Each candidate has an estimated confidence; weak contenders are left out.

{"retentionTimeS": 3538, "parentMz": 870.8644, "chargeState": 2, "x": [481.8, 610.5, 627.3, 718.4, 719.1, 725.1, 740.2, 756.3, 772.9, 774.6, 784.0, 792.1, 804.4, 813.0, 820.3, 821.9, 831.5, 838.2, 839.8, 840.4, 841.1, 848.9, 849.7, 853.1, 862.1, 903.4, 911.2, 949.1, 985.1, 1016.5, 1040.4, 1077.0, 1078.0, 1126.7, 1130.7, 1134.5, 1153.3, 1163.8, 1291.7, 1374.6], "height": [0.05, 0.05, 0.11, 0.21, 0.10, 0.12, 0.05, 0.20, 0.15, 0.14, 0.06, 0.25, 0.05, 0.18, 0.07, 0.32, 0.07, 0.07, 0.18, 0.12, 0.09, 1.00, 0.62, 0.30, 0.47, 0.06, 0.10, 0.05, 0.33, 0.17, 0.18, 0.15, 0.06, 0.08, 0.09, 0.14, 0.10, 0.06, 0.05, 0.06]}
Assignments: 627.3 b6, 725.1 y5, 740.2 y6-H3PO4, 756.3 b7, 821.9 precursor-H3PO4++, 838.2 y6, 862.1 precursor-H2O++, 903.4 b8, 985.1 y7, 1016.5 b9, 1374.6 b12
Possible identities:
* SKLNLAEFLNEDT[Phospho]S[Phospho], 99%
Modifications: phosphorylation on T13 and phosphorylation on S14
Calculated mass: 1739.7056 Da
Mass error: +4.9 ppm
Bonds covered: 5 of 13
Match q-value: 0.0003
Organism: Mus musculus
Residues the ladder does not order: S1-A6, N10-D12, T13-S14

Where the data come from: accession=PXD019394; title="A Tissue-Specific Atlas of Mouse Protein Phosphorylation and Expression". The biological material was derived from Mus musculus. Conditions of this sample: run type: fraction series; material: testis; extract: phosphopeptides, SCX-IMAC enrichment; fraction: 7. Proteins were proteolysed with trypsin. Instrument: LTQ Orbitrap, CID. Low-resolution MS/MS; allow 0.5 m/z on fragment masses.